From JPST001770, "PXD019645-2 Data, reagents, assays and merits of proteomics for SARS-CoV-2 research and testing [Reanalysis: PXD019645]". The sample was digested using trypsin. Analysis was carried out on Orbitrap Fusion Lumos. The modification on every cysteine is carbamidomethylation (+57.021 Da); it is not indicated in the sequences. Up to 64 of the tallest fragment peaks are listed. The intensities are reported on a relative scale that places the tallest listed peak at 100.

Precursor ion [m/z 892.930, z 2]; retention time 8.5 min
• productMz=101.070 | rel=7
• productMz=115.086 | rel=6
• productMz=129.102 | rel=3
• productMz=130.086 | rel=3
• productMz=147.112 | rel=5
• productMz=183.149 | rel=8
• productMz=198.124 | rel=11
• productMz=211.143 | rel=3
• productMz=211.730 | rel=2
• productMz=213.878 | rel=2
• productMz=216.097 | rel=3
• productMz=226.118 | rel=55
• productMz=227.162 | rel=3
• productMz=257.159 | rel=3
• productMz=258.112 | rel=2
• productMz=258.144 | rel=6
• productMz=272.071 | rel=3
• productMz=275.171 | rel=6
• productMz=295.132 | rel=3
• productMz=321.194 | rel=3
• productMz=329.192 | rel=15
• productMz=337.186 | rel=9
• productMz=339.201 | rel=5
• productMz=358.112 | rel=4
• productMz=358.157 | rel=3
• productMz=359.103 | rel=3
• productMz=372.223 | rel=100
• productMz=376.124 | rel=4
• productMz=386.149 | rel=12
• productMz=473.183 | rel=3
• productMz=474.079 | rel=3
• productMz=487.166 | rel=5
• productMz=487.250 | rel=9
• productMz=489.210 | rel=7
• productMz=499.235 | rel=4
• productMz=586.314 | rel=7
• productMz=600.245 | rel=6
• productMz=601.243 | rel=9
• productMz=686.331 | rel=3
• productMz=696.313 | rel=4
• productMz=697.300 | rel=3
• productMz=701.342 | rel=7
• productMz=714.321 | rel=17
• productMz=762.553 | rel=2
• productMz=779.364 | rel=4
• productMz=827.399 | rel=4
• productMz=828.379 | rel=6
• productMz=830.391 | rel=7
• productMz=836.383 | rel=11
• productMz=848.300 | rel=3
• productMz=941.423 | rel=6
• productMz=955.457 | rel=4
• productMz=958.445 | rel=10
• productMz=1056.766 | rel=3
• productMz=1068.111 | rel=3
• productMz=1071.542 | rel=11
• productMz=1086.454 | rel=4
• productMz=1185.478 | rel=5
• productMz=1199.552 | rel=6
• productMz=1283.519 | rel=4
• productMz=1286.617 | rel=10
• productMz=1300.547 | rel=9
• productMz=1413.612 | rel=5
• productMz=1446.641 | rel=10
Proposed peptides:
1. IPQCSQLQEDVDPQK (0.99)
Modifications: only the fixed ones
Share of listed intensity explained: 75%
Backbone bonds with an ion: 13 of 14
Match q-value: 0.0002
Peak identities:
Imm-Q: 101.070
y1-H2O: 129.102
y1-NH3: 130.086
y1: 147.112
a2: 183.149
internal PQ-CO: 198.124
b2: 211.143
internal SQ: 216.097
internal PQ: 226.118
y2-H2O: 257.159
y2-NH3: 258.144
y2: 275.171
b3-H2O: 321.194
b3: 339.201
y3: 372.223
internal QCS: 376.124
internal PQC: 386.149
internal PQCS: 473.183
y4: 487.250
internal CSQL: 489.210
b4: 499.235
y5: 586.314
a6: 686.331
b6-H2O: 696.313
b6-NH3: 697.300
y6: 701.342
b6: 714.321
b7: 827.399
y7: 830.391
y14^2+: 836.383
y8-NH3: 941.423
b8: 955.457
y8: 958.445
y9: 1071.542
y11: 1286.617
b12: 1413.612
y12: 1446.641